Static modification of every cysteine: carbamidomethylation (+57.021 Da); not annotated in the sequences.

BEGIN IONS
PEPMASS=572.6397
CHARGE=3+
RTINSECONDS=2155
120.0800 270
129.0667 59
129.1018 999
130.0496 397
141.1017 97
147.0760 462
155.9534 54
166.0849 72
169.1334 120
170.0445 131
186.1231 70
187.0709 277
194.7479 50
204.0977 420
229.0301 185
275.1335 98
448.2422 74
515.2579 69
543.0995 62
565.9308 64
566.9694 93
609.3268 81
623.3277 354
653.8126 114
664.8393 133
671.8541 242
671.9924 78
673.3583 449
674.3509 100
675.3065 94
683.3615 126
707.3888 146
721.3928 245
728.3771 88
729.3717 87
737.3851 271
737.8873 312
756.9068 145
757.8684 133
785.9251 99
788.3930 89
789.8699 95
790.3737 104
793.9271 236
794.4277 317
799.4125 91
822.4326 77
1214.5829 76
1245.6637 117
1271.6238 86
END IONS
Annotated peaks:
147.0760 → y1
204.0977 → y2
275.1335 → y3
673.3583 → y13++
1245.6637 → b11
623.3277 → b11++
671.8541 → b12++
721.3928 → b13++
756.9068 → b14++
129.0667 → y1-H2O
130.0496 → y1-NH3
187.0709 → y2-NH3
664.8393 → y13-NH3++
566.9694 → prec-NH3+++
186.1231 → int(KG)
120.0800 → immonium F
Proposed peptides:
#1 KIEAEKGRDAFPVAGQ (confidence 0.90)
Error: -1.7 ppm; Bonds covered: 6 of 15; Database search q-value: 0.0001; Species: Homo sapiens; Precursor neutral mass: 1714.897 Da; Residues whose order the peaks leave open: K1-E3, A4-F11

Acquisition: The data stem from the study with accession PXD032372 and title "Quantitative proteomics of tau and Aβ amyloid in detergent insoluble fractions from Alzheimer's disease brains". Source organism: Homo sapiens. Digestion: Lys-N. Tandem mass spectra were obtained on Orbitrap Eclipse by means of HCD fragmentation.